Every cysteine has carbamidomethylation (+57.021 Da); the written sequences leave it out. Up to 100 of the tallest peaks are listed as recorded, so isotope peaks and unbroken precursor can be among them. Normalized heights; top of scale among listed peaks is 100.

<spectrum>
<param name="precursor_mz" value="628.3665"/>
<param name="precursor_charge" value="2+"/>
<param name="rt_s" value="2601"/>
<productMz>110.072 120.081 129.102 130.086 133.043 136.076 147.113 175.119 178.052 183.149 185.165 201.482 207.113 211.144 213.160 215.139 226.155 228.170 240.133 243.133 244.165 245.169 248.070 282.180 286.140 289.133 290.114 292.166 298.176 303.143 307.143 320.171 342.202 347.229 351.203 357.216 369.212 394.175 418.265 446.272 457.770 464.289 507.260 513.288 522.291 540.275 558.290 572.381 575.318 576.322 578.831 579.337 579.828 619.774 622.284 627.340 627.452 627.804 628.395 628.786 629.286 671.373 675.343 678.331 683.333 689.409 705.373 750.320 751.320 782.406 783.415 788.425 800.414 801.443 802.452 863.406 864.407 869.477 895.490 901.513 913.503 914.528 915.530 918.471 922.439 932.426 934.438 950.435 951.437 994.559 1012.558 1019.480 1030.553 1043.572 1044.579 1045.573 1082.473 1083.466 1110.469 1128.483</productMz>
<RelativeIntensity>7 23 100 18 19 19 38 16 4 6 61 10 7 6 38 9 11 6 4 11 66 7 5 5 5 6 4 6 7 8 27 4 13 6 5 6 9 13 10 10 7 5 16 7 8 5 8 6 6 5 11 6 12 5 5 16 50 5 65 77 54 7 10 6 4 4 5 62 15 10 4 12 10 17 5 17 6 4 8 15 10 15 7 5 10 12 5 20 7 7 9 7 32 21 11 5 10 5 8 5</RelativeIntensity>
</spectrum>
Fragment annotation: 147.113 y1 +K, 244.165 y2 +P, 572.381 y5 +KTV, 801.443 y7 +ND, 914.528 y8 +L, 457.770 y8²⁺, 1043.572 y9 +E, 522.291 y9²⁺, 578.831 y10²⁺ +L, 213.160 b2 +VL, 342.202 b3 +E, 913.503 b8, 1012.558 b9 +V, 129.102 y1-H2O, 130.086 y1-NH3, 226.155 y2-H2O, 513.288 y9-H2O²⁺, 895.490 b8-H2O, 994.559 b9-H2O, 185.165 a2, 298.176 int(TVP), 245.169 y2+i, 579.337 y10²⁺+i, 802.452 y7+i, 915.530 y8+i, 1044.579 y9+i, 1045.573 y9+2i
Rank 1: VLELNDKTVPK
Conf.: secure, 99%
Could also be: n/a
PTMs: none
Chemical formula: C56H98N14O18
Calculated monoisotopic mass: 1254.7184 Da
Mass error: +0.1 ppm
Matched intensity: 36%
Bonds covered: 8 of 10
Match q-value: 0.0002
Observed mass: 1254.718 Da
Order taken from the database: N5-D6, K7-T8
Another precursor seems to contribute: YREWDLSCK (2+, m/z 628.79): 307.143 y2, 320.171 b2, 394.175 y3, 507.260 y4, 622.284 y5, 750.320 b5, 863.406 b6, 950.435 b7, 1110.469 b8

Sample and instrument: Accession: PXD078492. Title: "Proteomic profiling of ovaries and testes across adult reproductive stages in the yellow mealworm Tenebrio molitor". The sample material stems from Tenebrio molitor. Conditions of this sample: material: ovary; time: 1 days post-eclosion. The protease used was trypsin. Instrument: Q Exactive HF; fragmentation: HCD.